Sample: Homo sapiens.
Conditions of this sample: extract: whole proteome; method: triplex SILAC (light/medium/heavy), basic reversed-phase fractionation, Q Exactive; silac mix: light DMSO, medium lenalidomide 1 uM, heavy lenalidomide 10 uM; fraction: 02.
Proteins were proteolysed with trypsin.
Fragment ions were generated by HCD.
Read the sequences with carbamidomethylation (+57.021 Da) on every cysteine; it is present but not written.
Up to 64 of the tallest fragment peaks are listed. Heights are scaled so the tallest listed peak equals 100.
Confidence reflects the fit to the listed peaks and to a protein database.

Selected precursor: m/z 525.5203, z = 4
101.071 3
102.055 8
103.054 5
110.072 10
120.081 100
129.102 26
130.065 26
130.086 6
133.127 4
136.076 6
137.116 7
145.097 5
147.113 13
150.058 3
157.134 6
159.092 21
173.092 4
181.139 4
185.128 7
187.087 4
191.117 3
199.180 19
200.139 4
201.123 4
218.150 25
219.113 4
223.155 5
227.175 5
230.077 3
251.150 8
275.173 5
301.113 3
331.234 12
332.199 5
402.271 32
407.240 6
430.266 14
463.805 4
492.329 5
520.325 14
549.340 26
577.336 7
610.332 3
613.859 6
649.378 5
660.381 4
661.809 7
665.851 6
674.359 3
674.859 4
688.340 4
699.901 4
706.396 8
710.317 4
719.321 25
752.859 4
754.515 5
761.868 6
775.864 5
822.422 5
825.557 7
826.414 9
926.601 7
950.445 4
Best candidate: KTSLFEEDKEDDLFAIAK
Estimated confidence: 0.99
Chemical formula: C94H147N21O33 | Monoisotopic mass: 2098.0470 Da | Precursor error: +2.4 ppm | Bonds covered: 10 of 17 | Source protein: WASH complex subunit 2C (WASHC2C, Q9Y4E1) | Position in protein: 661-678 | Organism: Homo sapiens | Neutral mass: 2098.052 Da
Annotated peaks: 102.055 imm E | 120.081 imm F | 129.102 y1-H2O | 130.086 y1-NH3 | 147.113 y1 | 157.134 internal AI-CO | 185.128 internal AI | 191.117 internal FA-CO | 200.139 y2-H2O | 201.123 y2-NH3 | 218.150 y2 | 219.113 internal FA | 275.173 y5^2 | 331.234 y3 | 332.199 internal LFA | 402.271 y4 | 430.266 b4 | 549.340 y5 | 577.336 b5 | 661.809 b11^2 | 688.340 y12-H2O^2 | 710.317 b12-H2O^2 | 719.321 b12^2 | 752.859 y13-H2O^2 | 761.868 y13^2 | 775.864 b13^2 | 950.445 b8